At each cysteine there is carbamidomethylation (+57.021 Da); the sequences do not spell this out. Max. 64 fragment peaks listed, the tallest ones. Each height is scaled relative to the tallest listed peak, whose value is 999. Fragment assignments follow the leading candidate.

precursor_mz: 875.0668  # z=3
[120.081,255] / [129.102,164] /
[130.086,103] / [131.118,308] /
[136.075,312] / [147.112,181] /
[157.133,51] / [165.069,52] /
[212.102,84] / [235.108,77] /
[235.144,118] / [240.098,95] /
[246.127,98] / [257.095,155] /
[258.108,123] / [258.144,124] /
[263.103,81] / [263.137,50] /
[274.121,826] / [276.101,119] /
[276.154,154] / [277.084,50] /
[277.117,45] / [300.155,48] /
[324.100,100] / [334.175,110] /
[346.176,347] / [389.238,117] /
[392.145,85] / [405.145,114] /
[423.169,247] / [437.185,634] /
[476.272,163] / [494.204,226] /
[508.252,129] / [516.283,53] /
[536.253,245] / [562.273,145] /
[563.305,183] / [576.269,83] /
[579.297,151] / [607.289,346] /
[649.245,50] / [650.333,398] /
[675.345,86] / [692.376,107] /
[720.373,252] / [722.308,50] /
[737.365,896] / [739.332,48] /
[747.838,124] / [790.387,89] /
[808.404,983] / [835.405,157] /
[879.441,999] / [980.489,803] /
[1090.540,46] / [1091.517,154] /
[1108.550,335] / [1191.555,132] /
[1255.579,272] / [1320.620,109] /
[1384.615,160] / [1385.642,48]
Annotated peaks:
* 147.112 = y1 +K
* 276.154 = y2 +E
* 389.238 = y3 +L
* 476.272 = y4 +S
* 563.305 = y5 +S
* 650.333 = y6 +S
* 737.365 = y7 +S
* 808.404 = y8 +A
* 879.441 = y9 +A
* 980.489 = y10 +T
* 1108.550 = y11 +Q
* 1255.579 = y12 +M[+15.9949]
* 1384.615 = y13 +E
* 274.121 = b2 +LC
* 437.185 = b3 +Y
* 536.253 = b4 +V
* 607.289 = b5 +A
* 720.373 = b6 +L
* 835.405 = b7 +D
* 129.102 = y1-H2O
* 130.086 = y1-NH3
* 258.144 = y2-H2O
* 790.387 = y8-H2O
* 1090.540 = y11-H2O
* 1091.517 = y11-NH3
* 1320.620 = y13-CH4SO
* 747.838 = y14-H2O²⁺
* 246.127 = a2
* 579.297 = a5
* 692.376 = a6
* 235.108 = int DF-CO
* 235.144 = int YV-CO
* 240.098 = int EQ-H2O
* 258.108 = int EQ
* 263.103 = int DF
* 263.137 = int YV
* 276.101 = int M[+15.9949]Q
* 277.084 = int EM[+15.9949]
* 277.117 = int FE
* 300.155 = int ALD
* 324.100 = int CY
* 334.175 = int YVA
* 392.145 = int DFE
* 405.145 = int QEM[+15.9949]
* 423.169 = int CYV
* 494.204 = int CYVA
* 120.081 = imm F
* 136.075 = imm Y
Possible peptides:
1. LCYVALDFEQEM[+15.9949]QTAASSSSLEK: 0.99
Mods: oxidation on M12 | Formula: C111H175N27O42S2 | Monoisotopic mass: 2622.1829 Da | Share of listed intensity explained: 86% | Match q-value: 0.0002 | Precursor neutral mass: 2622.179 Da | Stretches of unproven order: L1-C2, F8-Q10

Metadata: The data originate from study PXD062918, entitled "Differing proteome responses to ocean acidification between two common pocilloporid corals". Taxon: Stylophora pistillata. Sample details: material: whole body tissue; treatment: seawater pCO2 ~940 ppm; time: 62 days; medium: seawater at 28 C; method: Q Exactive HF, label-free. Digestion of the proteins employed trypsin. MS/MS fragmentation: HCD.